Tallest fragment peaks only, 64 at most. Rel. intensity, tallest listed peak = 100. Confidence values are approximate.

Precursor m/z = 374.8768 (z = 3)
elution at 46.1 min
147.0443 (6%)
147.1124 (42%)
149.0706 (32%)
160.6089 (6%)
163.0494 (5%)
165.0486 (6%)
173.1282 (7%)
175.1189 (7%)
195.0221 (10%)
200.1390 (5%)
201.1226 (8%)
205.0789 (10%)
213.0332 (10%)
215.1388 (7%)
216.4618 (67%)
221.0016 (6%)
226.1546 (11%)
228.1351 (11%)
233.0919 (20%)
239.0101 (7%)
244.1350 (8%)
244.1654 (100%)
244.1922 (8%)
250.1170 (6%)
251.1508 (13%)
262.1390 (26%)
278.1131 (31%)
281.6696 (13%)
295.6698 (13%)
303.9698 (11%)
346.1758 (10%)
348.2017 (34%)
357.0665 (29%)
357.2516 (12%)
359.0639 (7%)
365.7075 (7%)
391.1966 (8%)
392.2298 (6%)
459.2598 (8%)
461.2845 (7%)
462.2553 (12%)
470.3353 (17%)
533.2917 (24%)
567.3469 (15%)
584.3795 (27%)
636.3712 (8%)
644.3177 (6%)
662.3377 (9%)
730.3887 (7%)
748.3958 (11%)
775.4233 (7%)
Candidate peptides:
#1 PLHLEASLDK, 99%
Formula: C50H83N13O16
Calculated monoisotopic mass: 1121.6081 Da
Precursor error: +0.4 ppm
Bond coverage: 7 of 9
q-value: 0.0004
Precursor neutral mass: 1121.609 Da
Order not shown by the fragments: P1-H3
Fragment assignments: 147.1124: y1; 348.2017: b3; 262.1390: y2; 533.2917: y5; 295.6698: b5²⁺; 462.2553: y4; 748.3958: b7; 662.3377: y6; 461.2845: b4; 775.4233: y7; 730.3887: b7-H2O; 644.3177: y6-H2O

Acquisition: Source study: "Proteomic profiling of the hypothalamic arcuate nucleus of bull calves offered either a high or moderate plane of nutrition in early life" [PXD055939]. In terms of species, the sample is from Bos taurus. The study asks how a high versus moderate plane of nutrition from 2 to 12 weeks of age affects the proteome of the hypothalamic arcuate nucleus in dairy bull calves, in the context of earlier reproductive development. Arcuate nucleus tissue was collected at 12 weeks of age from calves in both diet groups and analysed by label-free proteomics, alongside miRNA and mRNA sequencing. Conditions of this sample: material: hypothalamic arcuate nucleus. Cleaved with trypsin. Recorded with HCD fragmentation (instrument: Q Exactive HF).